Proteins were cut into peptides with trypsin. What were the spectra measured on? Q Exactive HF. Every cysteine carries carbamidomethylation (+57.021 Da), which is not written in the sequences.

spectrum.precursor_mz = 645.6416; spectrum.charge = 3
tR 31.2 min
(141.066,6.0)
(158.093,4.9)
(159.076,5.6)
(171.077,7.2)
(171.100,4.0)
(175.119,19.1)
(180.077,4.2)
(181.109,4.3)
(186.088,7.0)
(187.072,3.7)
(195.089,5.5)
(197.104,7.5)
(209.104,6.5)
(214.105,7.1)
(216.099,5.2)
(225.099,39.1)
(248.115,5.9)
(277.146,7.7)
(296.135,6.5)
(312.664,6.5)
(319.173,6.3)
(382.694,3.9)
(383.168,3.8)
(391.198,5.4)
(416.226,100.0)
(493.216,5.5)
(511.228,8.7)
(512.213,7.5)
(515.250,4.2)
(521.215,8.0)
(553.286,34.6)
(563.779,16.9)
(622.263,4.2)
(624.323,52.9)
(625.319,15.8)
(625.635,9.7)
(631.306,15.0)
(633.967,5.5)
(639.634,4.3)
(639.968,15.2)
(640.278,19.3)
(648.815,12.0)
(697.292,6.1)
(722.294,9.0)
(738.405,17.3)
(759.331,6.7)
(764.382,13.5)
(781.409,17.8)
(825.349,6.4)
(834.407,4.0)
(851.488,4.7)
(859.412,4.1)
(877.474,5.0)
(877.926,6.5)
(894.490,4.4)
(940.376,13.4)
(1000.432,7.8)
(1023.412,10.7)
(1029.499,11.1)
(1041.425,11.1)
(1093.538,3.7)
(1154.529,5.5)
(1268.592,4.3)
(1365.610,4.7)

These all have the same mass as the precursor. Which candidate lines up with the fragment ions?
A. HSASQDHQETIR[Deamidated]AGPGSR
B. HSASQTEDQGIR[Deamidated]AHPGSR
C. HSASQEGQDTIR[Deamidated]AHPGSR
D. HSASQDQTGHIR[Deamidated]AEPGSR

C

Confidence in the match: 0.90
Peak assignments: internal SA-H2O at 141.066 | y1-NH3 at 158.093 | internal SA at 159.076 | y1 at 175.119 | internal AH-CO at 181.109 | internal GQ at 186.088 | internal EG at 187.072 | a2 at 197.104 | internal AH at 209.104 | internal SQ at 216.099 | b2 at 225.099 | y5 2+ at 277.146 | b3 at 296.135 | y6 2+ at 312.664 | y3 at 319.173 | y7-NH3 2+ at 382.694 | b4 at 383.168 | y4 at 416.226 | b5-H2O at 493.216 | b5 at 511.228 | b10-H2O 2+ at 512.213 | b10 2+ at 521.215 | y5 at 553.286 | b6-H2O at 622.263 | y6 at 624.323 | parent-H2O 3+ at 639.634 | parent-NH3 3+ at 639.968 | b7 at 697.292 | y7-NH3 at 764.382 | y7 at 781.409 | b8 at 825.349 | y8-NH3 at 877.474 | y8 at 894.490 | b9 at 940.376 | b10-H2O at 1023.412 | b10 at 1041.425 | y10-NH3 at 1093.538 | b13-NH3 at 1365.610